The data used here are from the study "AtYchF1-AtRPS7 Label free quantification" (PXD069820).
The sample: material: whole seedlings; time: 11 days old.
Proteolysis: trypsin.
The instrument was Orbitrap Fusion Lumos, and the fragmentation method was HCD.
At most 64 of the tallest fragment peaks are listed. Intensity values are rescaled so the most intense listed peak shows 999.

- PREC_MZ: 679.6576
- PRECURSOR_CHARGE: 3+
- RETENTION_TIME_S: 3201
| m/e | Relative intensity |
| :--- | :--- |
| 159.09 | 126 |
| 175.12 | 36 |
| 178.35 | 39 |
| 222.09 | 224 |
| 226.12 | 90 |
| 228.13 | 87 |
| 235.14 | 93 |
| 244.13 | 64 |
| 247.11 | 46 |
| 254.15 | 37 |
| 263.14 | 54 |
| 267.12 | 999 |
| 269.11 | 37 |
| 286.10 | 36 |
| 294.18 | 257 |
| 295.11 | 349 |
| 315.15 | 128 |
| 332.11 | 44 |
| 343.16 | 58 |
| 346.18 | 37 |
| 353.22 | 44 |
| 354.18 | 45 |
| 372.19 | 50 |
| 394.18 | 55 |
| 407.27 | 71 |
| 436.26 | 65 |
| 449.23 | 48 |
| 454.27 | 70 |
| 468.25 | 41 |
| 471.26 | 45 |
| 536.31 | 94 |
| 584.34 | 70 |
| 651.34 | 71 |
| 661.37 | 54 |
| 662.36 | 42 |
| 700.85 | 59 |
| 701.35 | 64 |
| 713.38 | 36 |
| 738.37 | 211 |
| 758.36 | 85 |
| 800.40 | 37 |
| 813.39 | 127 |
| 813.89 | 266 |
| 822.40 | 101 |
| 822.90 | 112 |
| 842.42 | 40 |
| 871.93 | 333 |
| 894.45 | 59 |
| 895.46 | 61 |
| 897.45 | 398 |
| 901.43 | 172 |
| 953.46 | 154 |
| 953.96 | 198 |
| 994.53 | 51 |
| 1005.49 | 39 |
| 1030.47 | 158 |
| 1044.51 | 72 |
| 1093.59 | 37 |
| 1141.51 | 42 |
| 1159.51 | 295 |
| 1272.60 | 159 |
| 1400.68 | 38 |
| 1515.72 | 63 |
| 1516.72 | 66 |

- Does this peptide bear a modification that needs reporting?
  No modifications to list.

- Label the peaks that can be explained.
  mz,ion
228.13,int VQ
235.14,int YV-CO
244.13,int DK
263.14,int YV
267.12,a2
294.18,y2
295.11,b2
332.11,int SDE
343.16,int VQD
372.19,int QDK
394.18,b3
407.27,y3
471.26,int VQDK
536.31,y4
651.34,y5
700.85,y11++
701.35,y11++ iso1
738.37,y6
758.36,y12++
813.39,y13-H2O++
813.89,y13-NH3++
822.40,y13++
822.90,y13++ iso1
871.93,y14++
901.43,y7
953.46,y15++
953.96,y15++ iso1
1030.47,y8
1141.51,y9-H2O
1159.51,y9
1272.60,y10
1515.72,y12
1516.72,y12 iso1

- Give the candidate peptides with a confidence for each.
  MYVQDKIEEYSDEIFK
Probability: 99%
Close rivals: nothing close

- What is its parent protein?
  Ferredoxin--NADP reductase, root isozyme 1, chloroplastic (RFNR1, Q9M0V6), residues 310 to 325; number of other genes with the same peptide: 5.